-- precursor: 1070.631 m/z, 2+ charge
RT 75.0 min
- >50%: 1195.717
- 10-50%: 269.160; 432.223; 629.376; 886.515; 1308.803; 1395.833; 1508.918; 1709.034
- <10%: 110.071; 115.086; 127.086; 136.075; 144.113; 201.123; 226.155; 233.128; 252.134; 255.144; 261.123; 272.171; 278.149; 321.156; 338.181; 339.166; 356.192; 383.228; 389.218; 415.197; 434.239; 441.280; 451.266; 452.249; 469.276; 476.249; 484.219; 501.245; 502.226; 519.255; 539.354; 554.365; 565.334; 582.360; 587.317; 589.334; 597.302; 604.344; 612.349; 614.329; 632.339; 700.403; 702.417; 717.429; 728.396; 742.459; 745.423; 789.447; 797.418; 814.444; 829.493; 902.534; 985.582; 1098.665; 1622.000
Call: [Carbamyl]-YPKSLLSLPLVGSLPFLPR
Confidence in the match: 85%
Not ruled out: YPK[Carbamyl]SLLSLPLVGSLPFLPR, 15%
Modified residues: carbamylation on the N-terminus
Monoisotopic mass: 2139.2456 Da
Intensity explained: 72%
Backbone bonds with an ion: 13 of 18
From protein: Steroid 17-alpha-hydroxylase/17,20 lyase (CYP17A1, P05093)
Location: 27-45
Organism: Homo sapiens
Order not shown by the fragments: Y1-K3, P15-L17, P18-R19
Fragment ions, taking the likeliest candidate: y2+ 272.171, y5+ 629.376, y6+ 742.459, y7+ 829.493, y8+ 886.515, y9+ 985.582, y10+ 1098.665, y11+ 1195.717, y12+ 1308.803, y13+ 1395.833, y14+ 1508.918, y15+ 1622.000, y16+ 1709.034, b3+ 432.223, b4+ 519.255, b5+ 632.339, b6+ 745.423, y2-NH3+ 255.144, y5-NH3+ 612.349, b3-NH3+ 415.197, b4-H2O+ 501.245, b4-NH3+ 502.226, b5-H2O+ 614.329, b6-NH3+ 728.396, b7-H2O+ 814.444, a5+ 604.344, a6+ 717.429, internal SL 201.123, internal PK 226.155, internal PKSLL 539.354, imm Y 136.075

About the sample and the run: In terms of species, the sample is from Homo sapiens. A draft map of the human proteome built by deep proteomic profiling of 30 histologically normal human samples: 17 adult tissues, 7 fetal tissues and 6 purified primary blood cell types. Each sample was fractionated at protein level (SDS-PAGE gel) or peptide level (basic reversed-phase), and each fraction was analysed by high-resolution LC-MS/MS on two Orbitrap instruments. The sample: clinical group: histologically normal; time: adult; material: adrenal gland; extract: SDS-PAGE gel protein fractionation; method: gel fractionation, LTQ Orbitrap Velos; fraction: 06. The peptides come from proteins digested with trypsin. MS/MS fragmentation: HCD.